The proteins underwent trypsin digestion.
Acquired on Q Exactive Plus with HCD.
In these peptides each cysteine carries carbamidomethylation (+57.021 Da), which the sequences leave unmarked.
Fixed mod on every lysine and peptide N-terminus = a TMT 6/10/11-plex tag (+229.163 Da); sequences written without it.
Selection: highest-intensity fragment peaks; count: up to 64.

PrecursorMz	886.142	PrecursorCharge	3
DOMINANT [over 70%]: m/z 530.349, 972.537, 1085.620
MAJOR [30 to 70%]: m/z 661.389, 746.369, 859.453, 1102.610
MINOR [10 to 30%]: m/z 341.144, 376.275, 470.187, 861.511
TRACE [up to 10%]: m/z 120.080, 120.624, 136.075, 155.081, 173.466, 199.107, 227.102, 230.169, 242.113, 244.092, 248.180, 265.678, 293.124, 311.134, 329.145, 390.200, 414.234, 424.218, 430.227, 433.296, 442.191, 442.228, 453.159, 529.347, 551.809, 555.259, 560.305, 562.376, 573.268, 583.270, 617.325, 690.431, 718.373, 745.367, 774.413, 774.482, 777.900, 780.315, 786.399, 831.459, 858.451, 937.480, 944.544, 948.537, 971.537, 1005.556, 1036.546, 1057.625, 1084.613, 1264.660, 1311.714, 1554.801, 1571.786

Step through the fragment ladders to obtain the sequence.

In neutral form, the 3+ precursor at m/z 886.142 has a mass of 2655.404 Da.

y ladder as read from the C-terminus, with water plus a proton (19.018) as the base:
y1 376.275: +357.257 = K(+229.16)
y2 433.296: +57.021 = G
y3 530.349: +97.053 = P
y4 661.389: +131.040 = M
y6 861.511: +200.122 = a gap that may be L/I + S, or T + V (this step gives no order)
y7 948.537: +87.026 = S
y8 1005.556: +57.019 = G
y9 1102.610: +97.054 = P
y ion 1571.786: +469.176 = a stretch of undetermined residues
The gap from the last y ion to the whole peptide (MH+) is 1084.63, which corresponds to a stretch of undetermined residues

b ladder, read from the N-terminal end, beginning with a proton (1.007):
b1 390.200: +389.193 = C(+57.02) with the terminal +229.16
b3 560.305: +170.105 = a gap that may be A + V, or G + L/I (this step gives no order)
b4 617.325: +57.020 = G
b5 746.369: +129.044 = E
b6 859.453: +113.084 = L/I
b7 972.537: +113.084 = L/I
b8 1085.620: +113.083 = L/I
b10 1311.714: +226.094 = a gap that may be E + P (this step gives no order)
b12 1554.801: +243.087 = a gap that may be D + Q, or E + N, or G + W (this step gives no order)

From these steps alone: C[170.105]GELLL[226.094][243.087]PGS[200.122]MPGK. Read L as L or I.

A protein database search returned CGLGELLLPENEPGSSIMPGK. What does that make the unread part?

GL weighs 170.106, for the gap of 170.105.
PE weighs 226.095, for the gap of 226.094.
NE weighs 243.086, for the gap of 243.087.
SI weighs 200.116, for the gap of 200.122.
Its calculated mass is 2655.402 Da, and the precursor gives 2655.404.

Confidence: almost certain
Peaks accounted for:
  376.28 y1
  433.30 y2
  530.35 y3
  265.68 y3^2
  661.39 y4
  861.51 y6
  948.54 y7
  1005.56 y8
  1102.61 y9
  551.81 y9^2
  1571.79 y13
  786.40 y13^2
  390.20 b1
  560.31 b3
  617.33 b4
  746.37 b5
  859.45 b6
  972.54 b7
  1085.62 b8
  1311.71 b10
  1554.80 b12
  718.37 a5
  831.46 a6
  944.54 a7
  1057.63 a8
  155.08 PG internal
  199.11 PE-CO internal
  227.10 PE internal
  242.11 PGS internal
  244.09 EN internal
  329.15 PGSS internal
  341.14 PEN internal
  442.23 PGSSI internal
  470.19 PENE internal
  573.27 PGSSIM internal
  230.17 tag ion